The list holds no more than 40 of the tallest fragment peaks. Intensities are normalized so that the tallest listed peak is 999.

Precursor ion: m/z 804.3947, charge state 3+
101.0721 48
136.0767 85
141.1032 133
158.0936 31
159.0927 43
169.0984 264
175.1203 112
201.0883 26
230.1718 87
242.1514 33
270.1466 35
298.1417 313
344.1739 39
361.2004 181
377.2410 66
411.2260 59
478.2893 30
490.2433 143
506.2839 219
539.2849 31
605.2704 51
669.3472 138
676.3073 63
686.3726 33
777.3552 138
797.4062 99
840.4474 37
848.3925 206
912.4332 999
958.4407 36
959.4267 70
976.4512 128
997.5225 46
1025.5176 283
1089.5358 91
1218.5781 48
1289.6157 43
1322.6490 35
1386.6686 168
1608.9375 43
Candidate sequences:
- [TMT6plex]-FEYQDIPAELQATADEWR - almost certain
Modified residues: a TMT 6/10/11-plex tag on the N-terminus | Elemental formula: C106[13C]4H160N25[15N]O35 | Monoisotopic mass: 2410.1644 Da | Precursor mass error: -0.9 ppm | Backbone bonds with an ion: 17 of 17 | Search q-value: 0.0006 | Protein: Elongation factor G (fusA, Q0K611) | Position in protein: 202-219 | Organism: Cupriavidus necator | Observed mass: 2410.162 Da
Annotated peaks:
101.0721 48 imm(Q)
136.0767 85 imm(Y)
141.1032 133 internal-PA-CO
158.0936 31 y1-NH3
159.0927 43 imm(W)
169.0984 264 internal-PA
175.1203 112 y1
201.0883 26 internal-AE
230.1718 87 tag ion
242.1514 33 internal-LQ
270.1466 35 unassigned
298.1417 313 internal-PAE
344.1739 39 y2-NH3
361.2004 181 y2
377.2410 66 b1
411.2260 59 internal-IPAE
478.2893 30 a2
490.2433 143 y3
506.2839 219 b2
539.2849 31 internal-PAELQ
605.2704 51 y4
669.3472 138 b3
676.3073 63 y5
686.3726 33 unassigned
777.3552 138 y6
797.4062 99 b4
840.4474 37 unassigned
848.3925 206 y7
912.4332 999 b5
958.4407 36 y8-H2O
959.4267 70 y8-NH3
976.4512 128 y8
997.5225 46 a6
1025.5176 283 b6
1089.5358 91 y9
1218.5781 48 y10
1289.6157 43 y11
1322.6490 35 b9
1386.6686 168 y12
1608.9375 43 unassigned

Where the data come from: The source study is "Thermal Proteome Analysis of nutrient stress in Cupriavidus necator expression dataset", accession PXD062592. organism=Cupriavidus necator H16. Sample conditions: strain: H16; material: cells. Digestion of the proteins employed trypsin. Instrument | Q Exactive. Note that fragments of known charge are reported as if singly charged.